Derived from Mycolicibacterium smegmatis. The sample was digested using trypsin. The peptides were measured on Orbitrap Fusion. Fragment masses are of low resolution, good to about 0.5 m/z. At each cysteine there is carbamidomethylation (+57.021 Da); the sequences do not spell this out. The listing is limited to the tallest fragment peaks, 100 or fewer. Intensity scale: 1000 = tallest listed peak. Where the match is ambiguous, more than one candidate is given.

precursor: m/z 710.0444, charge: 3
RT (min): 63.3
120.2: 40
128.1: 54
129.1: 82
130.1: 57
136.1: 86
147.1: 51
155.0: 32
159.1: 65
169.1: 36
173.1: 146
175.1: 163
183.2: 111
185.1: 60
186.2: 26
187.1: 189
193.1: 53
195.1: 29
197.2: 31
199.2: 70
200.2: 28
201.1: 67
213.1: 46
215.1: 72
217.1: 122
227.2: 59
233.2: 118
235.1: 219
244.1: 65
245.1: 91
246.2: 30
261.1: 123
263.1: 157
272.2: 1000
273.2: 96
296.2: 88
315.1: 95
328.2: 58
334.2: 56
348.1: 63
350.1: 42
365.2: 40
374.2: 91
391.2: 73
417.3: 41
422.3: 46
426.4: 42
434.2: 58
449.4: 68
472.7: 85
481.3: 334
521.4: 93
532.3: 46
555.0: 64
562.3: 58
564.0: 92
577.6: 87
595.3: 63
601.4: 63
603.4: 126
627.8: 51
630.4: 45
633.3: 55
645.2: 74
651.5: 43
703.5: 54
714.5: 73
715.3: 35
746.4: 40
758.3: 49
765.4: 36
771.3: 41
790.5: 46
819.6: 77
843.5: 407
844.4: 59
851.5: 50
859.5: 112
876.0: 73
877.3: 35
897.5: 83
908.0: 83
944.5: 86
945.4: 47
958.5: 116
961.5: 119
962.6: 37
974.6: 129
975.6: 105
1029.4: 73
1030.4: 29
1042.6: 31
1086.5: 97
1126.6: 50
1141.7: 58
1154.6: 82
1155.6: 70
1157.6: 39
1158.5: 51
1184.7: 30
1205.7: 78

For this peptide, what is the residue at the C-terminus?
R = arginine.

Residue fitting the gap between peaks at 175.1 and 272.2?
Taking the difference yields 97.1, in agreement with proline (P), residue mass 97.1.

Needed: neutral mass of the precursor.
The expression (m/z − 1.00728) × 3 evaluates to 2127.111 Da.

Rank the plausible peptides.
VSIGTHPHDPLPYLLTDPR
ID confidence: very high
Other contenders: none found

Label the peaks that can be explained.
136.1 Imm-Y; 159.1 a2; 169.1 b2-18; 175.1 y1; 187.1 b2; 272.2 y2; 472.7 b9(2+) or b13(3+); 521.4 b10(2+); 577.6 b11(2+); 595.3 b6; 601.4 y5; 714.5 y6; 715.3 y6 M+1; 859.5 y7-18; 944.5 b9; 945.4 b9 M+1; 974.6 y8; 1154.6 b11; 1155.6 b11 M+1; 1184.7 y10

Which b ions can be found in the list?
b2, b6, b9, b10 and b11.

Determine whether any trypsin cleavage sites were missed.
No missed sites.

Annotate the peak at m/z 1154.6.
The ion at m/z 1154.6 is b11, corresponding to the first 11 residues (VSIGTHPHDPL), charge 1+.